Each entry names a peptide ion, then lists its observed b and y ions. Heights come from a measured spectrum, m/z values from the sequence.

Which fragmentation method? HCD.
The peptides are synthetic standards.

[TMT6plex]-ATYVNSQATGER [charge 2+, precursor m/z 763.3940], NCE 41
175.12 929 y1
301.21 699 b1
304.16 60 y2
361.18 160 y3
402.26 659 b2
462.23 140 y4
533.27 200 y5
565.32 999 b3
661.33 90 y6
664.39 699 b4
748.36 200 y7
778.43 490 b5
862.40 260 y8
865.46 230 b6
961.47 230 y9
993.52 160 b7
1064.56 80 b8
1124.53 220 y10
1165.61 10 b9
1222.63 20 b10
1225.58 260 y11

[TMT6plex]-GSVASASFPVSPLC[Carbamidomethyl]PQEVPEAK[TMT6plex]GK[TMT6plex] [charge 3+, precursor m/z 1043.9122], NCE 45
287.19 90 b1
374.22 320 b2
376.28 110 y1
431.30 30 y4 2+
433.30 180 y2
473.29 470 b3
544.33 689 b4
593.88 10 y7 2+
631.36 679 b5
658.40 10 y8 2+
702.40 609 b6
770.96 10 y10 2+
789.43 999 b7
790.56 90 y3
861.59 170 y4
936.50 410 b8
990.63 30 y5
1033.55 50 b9
1087.69 490 y6
1132.62 60 b10
1186.76 60 y7
1219.65 40 b11
1315.80 20 y8
1540.91 20 y10

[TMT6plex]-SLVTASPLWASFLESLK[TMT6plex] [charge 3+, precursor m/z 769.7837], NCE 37
317.20 50 b1
376.28 959 y1
430.29 100 b2
489.36 410 y2
529.35 260 b3
576.39 649 y3
630.40 180 b4
701.44 340 b5
705.43 699 y4
788.47 869 b6
818.52 440 y5
885.52 20 b7
965.59 150 y6
998.61 999 b8
1052.62 220 y7
1123.66 120 y8
1184.69 40 b9
1255.72 40 b10
1309.74 30 y9